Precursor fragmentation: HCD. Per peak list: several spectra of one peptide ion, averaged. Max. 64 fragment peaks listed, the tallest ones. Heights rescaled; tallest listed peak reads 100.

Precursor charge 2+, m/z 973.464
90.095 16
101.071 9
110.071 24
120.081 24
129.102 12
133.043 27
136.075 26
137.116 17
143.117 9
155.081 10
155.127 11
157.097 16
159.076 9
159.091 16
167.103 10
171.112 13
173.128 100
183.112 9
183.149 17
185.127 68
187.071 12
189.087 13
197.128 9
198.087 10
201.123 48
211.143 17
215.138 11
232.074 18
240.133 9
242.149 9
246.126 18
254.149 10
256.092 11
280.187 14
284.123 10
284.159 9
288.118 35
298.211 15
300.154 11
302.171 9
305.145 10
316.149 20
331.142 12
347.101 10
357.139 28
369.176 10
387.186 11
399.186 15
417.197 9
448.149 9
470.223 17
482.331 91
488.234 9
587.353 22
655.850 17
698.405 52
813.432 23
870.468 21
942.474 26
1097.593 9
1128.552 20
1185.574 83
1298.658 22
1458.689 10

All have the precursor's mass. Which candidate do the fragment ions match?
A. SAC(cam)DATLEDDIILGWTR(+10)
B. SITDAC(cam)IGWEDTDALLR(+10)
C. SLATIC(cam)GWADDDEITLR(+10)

Candidate B.

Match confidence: 0.99
Marked peaks: 133.043 = immonium C(cam), 143.117 = internal-IG-CO, 159.076 = internal-DA-CO, 159.091 = immonium W, 171.112 = internal-IG, 173.128 = a2, 183.112 = b2-H2O, 185.127 = y1, 187.071 = internal-DA, 197.128 = internal-IT-H2O, 201.123 = b2, 215.138 = internal-IT, 232.074 = internal-AC(cam), 284.159 = b3-H2O, 288.118 = internal-TDA, 298.211 = y2, 300.154 = internal-DAL, 302.171 = b3, 331.142 = internal-C(cam)IG, 347.101 = internal-DAC(cam), 399.186 = b4-H2O, 417.197 = b4, 448.149 = internal-TDAC(cam), 470.223 = b5-H2O, 482.331 = y4, 488.234 = b5, 698.405 = y6, 813.432 = y7, 942.474 = y8, 1128.552 = y9, 1185.574 = y10, 1298.658 = y11, 1458.689 = y12